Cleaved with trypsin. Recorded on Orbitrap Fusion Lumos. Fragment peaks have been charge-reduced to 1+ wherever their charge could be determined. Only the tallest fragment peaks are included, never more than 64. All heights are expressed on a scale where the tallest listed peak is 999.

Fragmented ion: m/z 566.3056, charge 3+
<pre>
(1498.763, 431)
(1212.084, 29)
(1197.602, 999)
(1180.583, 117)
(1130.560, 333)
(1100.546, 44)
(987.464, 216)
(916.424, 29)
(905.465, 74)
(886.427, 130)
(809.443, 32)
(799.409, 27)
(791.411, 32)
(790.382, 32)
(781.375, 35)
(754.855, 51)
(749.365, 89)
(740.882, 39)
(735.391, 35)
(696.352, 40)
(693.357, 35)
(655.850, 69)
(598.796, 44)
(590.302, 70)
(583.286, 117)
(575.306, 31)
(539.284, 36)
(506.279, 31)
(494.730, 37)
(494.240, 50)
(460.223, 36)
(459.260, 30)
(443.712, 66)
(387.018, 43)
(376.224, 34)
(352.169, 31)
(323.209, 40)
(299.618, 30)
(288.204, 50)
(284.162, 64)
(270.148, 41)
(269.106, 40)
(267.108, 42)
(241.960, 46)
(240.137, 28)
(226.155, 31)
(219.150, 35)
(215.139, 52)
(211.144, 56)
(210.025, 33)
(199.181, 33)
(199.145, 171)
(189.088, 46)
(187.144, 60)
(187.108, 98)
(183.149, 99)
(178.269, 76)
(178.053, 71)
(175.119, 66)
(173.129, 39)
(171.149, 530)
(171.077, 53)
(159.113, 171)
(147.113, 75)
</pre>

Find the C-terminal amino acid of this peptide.
Arginine, symbol R.

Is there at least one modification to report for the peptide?
Yes, modified as follows: dioxidation on W12.

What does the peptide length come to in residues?
Number of residues: 14.

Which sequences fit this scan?
- VVSTLPITHQDW[Dioxidation]LR, 90%

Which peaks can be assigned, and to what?
- y9, 1197.602
- a2, 171.149
- y12, 1498.763
- y7, 987.464
- b2, 199.145
- internal VS-CO, 159.113
- y6, 886.427
- y9-NH3, 1180.583
- internal LP-CO, 183.149
- internal VS, 187.108
- y5, 749.365
- y9-H2O^2, 590.302
- y10^2, 655.850
- y6^2, 443.712
- y1, 175.119
- internal TL-CO, 187.144
- internal LP, 211.144
- internal ST-H2O, 171.077
- internal TL, 215.139
- y7^2, 494.240
- y2, 288.204
- internal ST, 189.088
- y8, 1100.546
- b12-H2O^2, 696.352
- y12-H2O^2, 740.882
- y3, 506.279
- y13^2, 799.409

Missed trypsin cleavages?
No site was missed.

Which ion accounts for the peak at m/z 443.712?
The signal at m/z 443.712 is annotated y6^2: the last 6 residues (HQDWLR), charge 2+.